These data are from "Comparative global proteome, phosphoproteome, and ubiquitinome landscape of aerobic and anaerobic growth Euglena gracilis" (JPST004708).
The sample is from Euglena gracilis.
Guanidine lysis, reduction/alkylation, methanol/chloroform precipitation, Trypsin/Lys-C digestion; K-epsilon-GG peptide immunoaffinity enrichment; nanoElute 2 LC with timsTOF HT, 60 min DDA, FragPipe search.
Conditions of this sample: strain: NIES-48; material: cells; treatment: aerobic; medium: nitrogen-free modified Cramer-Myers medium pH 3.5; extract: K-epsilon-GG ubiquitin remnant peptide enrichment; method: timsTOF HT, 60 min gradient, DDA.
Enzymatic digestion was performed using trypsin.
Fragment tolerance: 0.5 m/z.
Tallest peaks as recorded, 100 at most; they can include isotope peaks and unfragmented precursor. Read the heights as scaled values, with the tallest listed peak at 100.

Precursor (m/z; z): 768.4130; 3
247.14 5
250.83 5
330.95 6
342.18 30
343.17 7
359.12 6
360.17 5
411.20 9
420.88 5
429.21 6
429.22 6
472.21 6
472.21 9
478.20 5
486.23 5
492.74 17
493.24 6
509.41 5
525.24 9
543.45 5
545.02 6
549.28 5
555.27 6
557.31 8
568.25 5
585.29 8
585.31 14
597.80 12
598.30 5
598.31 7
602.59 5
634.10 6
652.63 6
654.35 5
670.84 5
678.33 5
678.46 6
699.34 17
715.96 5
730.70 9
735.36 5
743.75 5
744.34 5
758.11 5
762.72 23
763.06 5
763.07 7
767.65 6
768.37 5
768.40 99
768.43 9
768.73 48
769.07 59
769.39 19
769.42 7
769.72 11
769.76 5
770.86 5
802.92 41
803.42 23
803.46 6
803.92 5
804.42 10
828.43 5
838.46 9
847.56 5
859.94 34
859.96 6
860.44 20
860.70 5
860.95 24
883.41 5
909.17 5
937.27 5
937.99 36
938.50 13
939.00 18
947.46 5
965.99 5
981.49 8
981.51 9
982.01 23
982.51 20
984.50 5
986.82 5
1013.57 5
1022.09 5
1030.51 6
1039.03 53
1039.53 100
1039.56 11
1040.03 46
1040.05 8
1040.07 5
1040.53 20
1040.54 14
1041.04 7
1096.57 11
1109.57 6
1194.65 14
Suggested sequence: LLDSGVNPAELPLPHDFILDK
Reliability: 99%
Next best: none
Elemental formula: C106H167N25O32
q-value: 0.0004
Observed mass: 2302.217 Da
Assigned peaks: 342.18 b3, 411.20 b4-H2O, 429.22 b4, 486.23 b5, 492.74 y8++, 557.31 a6, 585.31 b6, 597.80 y10++, 654.35 y11++, 699.34 b7, 762.72 parent-H2O+++, 802.92 y14++, 859.94 y15++, 937.99 y17++, 982.01 y18++, 984.50 y8, 1039.53 y19++, 1109.57 b11, 1194.65 y10